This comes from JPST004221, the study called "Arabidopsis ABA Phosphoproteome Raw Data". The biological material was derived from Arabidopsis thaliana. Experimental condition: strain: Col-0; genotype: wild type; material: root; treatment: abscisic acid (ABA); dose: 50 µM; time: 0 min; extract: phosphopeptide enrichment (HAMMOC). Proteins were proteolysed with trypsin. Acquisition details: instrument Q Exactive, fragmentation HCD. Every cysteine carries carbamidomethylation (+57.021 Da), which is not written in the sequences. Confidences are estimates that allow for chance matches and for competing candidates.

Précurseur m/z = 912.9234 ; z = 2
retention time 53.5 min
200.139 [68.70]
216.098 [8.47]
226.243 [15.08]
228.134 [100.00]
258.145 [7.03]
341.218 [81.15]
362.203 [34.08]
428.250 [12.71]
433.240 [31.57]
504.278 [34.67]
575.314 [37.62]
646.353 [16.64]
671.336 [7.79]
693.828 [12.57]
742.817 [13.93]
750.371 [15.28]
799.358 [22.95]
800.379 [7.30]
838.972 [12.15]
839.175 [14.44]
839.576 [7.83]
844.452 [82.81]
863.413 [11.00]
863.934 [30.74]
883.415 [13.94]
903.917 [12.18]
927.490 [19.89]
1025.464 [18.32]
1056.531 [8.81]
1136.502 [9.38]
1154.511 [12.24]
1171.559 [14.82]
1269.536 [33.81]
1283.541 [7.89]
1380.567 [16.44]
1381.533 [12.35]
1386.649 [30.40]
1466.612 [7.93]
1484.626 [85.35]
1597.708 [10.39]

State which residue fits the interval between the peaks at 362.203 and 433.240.
That is a gap of 71.037, so it matches alanine (A) (residue mass 71.037).

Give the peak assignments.
362.203,y3
433.240,y4
504.278,y5
575.314,y6
646.353,y7
844.452,y9
1025.464,y10
1154.511,y11
1269.536,y12
1484.626,y14
742.817,y14++
1597.708,y15
799.358,y15++
228.134,b2
341.218,b3
428.250,b4
671.336,b6
800.379,b7
258.145,y2-NH3
927.490,y10-H3PO4
1056.531,y11-H3PO4
1136.502,y11-H2O
1171.559,y12-H3PO4
1380.567,y13-NH3
1386.649,y14-H3PO4
1466.612,y14-H2O
693.828,y14-H3PO4++
750.371,y15-H3PO4++
883.415,b8-H3PO4
200.139,a2
863.934,precursor-H3PO4++
903.917,precursor-H2O++
216.098,int. SQ

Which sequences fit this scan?
- NLISQDET[Phospho]PTAAAASQK	confident, 99%